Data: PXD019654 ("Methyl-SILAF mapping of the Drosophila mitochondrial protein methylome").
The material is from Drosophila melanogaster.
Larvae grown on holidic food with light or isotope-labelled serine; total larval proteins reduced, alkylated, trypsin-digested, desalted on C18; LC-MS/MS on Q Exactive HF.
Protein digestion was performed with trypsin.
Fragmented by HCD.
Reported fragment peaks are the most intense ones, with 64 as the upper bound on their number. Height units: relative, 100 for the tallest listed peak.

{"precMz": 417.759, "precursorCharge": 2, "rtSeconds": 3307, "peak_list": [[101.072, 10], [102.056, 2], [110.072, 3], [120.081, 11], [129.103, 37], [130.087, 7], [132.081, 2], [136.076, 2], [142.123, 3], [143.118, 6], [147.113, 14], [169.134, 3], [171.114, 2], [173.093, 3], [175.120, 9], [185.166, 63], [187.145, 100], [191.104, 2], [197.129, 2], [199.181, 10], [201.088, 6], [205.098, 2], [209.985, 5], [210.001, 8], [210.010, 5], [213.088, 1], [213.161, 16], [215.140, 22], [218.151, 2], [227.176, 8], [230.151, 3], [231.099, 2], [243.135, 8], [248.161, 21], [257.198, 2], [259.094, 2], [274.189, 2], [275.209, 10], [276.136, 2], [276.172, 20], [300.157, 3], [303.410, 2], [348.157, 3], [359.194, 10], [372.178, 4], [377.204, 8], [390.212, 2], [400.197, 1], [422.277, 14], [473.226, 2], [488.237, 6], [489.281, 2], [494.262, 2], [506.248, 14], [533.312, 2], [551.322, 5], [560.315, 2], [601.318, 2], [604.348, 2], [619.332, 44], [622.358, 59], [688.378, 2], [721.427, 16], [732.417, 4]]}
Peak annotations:
147.11  y1
275.21  y2
422.28  y3
551.32  y4
622.36  y5
721.43  y6
213.16  b2
560.32  b5
129.10  y1-H2O
130.09  y1-NH3
257.20  y2-H2O
533.31  y4-H2O
604.35  y5-H2O
185.17  a2
300.16  internal VAE
348.16  internal AEF
102.06  Imm-E
120.08  Imm-F
Peptide call: LVAEFKK
Match confidence: 99%
PTMs: none | Elemental formula: C40H67N9O10 | Calculated monoisotopic mass: 833.5011 Da | Share of listed intensity explained: 41% | Bonds covered: 6 of 6 | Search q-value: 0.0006 | From protein: Heat shock 70 kDa protein cognate 5 (Hsc70-5, P29845) | Residues whose order the peaks leave open: none